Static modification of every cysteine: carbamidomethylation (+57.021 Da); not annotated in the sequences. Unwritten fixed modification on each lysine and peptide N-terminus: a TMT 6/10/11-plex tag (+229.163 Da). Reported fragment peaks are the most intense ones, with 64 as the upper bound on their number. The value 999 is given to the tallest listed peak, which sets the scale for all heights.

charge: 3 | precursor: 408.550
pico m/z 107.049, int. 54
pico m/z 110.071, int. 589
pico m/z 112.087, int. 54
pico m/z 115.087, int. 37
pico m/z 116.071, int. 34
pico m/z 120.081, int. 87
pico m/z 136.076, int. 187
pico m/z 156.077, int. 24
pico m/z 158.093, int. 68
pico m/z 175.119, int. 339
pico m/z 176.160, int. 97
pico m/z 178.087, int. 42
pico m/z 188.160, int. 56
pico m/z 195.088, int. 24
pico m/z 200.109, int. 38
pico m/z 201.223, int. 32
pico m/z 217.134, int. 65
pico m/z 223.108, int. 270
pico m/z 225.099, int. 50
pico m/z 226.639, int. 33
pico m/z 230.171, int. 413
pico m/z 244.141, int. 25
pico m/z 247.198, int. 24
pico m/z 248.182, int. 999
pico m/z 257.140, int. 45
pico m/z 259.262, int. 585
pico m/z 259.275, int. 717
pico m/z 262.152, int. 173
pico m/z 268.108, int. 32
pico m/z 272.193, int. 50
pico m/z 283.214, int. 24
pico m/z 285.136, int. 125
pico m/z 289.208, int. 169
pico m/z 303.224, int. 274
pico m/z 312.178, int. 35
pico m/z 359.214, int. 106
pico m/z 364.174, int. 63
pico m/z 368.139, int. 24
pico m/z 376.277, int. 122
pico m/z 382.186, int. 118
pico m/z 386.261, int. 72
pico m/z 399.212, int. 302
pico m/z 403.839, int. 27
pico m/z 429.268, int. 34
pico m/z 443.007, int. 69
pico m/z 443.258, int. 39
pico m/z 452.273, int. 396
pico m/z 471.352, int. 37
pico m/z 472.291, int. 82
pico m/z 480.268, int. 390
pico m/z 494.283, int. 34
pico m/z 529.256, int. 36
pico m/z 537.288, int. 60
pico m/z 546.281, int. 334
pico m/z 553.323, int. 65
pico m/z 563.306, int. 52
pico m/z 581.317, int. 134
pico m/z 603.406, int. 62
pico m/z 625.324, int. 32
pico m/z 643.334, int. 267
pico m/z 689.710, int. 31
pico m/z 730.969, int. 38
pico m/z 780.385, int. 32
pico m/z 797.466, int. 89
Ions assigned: 175.119 = y1, 262.152 = y2, 399.212 = y3, 200.109 = y3 2+, 546.281 = y4, 643.334 = y5, 480.268 = b2, 581.317 = b3, 158.093 = y1-NH3, 244.141 = y2-H2O, 382.186 = y3-NH3, 529.256 = y4-NH3, 625.324 = y5-H2O, 563.306 = b3-H2O, 289.208 = a1, 452.273 = a2, 553.323 = a3, 225.099 = internal HS, 257.140 = internal FH-CO, 285.136 = internal FH, 110.071 = Imm-H, 112.087 = Imm-R-NH3, 120.081 = Imm-F, 136.076 = Imm-Y, 230.171 = tag ion
Top candidate: SYTPFHSR (almost certain)
Modified residues: only the fixed ones | Intensity explained: 50% | Cleavages seen: 6 of 7 | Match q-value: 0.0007 | Protein: Protein CotJA (cotJA, Q45536) | Position in protein: 12-19 | Observed mass: 1222.628 Da | Residues whose order the peaks leave open: S1-Y2

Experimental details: Material from Bacillus subtilis PY79 was analysed. The sample: strain: PY79; material: mature spores; extract: high pH reversed-phase peptide fraction; fraction: 7. The protease here was trypsin. The experiment used Orbitrap Fusion as its mass spectrometer.